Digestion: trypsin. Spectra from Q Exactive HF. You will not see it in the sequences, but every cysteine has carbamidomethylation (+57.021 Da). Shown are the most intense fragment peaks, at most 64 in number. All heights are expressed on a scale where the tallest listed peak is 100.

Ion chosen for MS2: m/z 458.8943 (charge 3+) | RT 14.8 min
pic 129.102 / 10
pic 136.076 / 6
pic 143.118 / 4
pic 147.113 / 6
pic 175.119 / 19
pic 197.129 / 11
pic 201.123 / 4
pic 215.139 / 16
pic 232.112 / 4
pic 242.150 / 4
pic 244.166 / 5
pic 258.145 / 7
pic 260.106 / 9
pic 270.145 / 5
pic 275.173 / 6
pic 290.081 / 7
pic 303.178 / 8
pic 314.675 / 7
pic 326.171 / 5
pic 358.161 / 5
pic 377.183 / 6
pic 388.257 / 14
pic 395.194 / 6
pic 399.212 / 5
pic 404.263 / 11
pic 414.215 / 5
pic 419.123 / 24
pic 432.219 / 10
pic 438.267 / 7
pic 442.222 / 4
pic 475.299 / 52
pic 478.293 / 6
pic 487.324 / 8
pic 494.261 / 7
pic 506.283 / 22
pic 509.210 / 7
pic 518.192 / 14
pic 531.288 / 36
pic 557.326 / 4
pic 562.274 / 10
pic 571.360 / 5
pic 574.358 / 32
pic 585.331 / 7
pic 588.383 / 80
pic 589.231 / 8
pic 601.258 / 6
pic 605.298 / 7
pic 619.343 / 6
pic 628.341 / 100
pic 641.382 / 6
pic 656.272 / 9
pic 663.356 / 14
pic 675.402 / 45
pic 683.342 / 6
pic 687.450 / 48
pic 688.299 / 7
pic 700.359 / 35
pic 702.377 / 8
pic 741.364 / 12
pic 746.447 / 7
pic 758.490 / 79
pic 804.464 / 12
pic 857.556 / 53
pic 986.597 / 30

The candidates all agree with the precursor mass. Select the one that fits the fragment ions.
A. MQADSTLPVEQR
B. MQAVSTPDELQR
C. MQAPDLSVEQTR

MQADSTLPVEQR, candidate A.

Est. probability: 99%
Fragment ions:
mz,ion
628.341,y5
531.288,y4
175.119,y1
432.219,y3
260.106,b2
303.178,y2
314.675,y5 2+
232.112,a2
Probable co-eluting peptide: VCEEVAVIATKR/3 at m/z 458.92, with y3 404.263, y4 475.299, b4 518.192, y5 588.383, y6 687.450, b6 688.299, y7 758.490, y8 857.556, y9 986.597